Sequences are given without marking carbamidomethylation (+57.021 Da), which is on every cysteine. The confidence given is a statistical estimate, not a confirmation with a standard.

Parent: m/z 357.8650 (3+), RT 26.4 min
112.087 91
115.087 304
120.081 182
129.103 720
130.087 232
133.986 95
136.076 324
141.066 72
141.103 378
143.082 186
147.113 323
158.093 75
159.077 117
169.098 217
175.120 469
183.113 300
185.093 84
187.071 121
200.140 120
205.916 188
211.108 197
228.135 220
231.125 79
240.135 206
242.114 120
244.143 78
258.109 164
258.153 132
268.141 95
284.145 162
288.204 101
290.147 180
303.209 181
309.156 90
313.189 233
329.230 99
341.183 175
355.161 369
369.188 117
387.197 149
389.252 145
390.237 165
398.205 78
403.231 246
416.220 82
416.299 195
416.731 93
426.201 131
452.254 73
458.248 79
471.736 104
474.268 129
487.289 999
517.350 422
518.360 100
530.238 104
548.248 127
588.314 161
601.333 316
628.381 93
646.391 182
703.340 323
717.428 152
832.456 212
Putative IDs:
- PAADAETLRK (confident)
Modified residues: none
Chemical formula: C45H78N14O16
Cleavages seen: 7 of 9
Precursor neutral mass: 1070.573 Da
Order taken from the database: P1-A2, L8-R9
Annotation: 112.087 [imm. R-NH3], 129.103 [y1-H2O], 130.087 [y1-NH3], 141.103 [a2], 147.113 [y1], 169.098 [b2], 200.140 [y3-NH3^2], 240.135 [b3], 258.109 [AAD internal], 355.161 [b4], 398.205 [a5], 416.299 [y3], 416.731 [y7^2], 426.201 [b5], 452.254 [y8^2], 517.350 [y4], 628.381 [y5-H2O], 646.391 [y5], 717.428 [y6], 832.456 [y7]

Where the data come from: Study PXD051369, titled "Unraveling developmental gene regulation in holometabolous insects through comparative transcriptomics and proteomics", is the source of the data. Organism(s): Bombyx mori. The sample: material: whole animal; time: pupa, day 3 post-pupation; stage: pupa. Digestion was done with trypsin. Instrument = Orbitrap Exploris 480; fragmentation = HCD.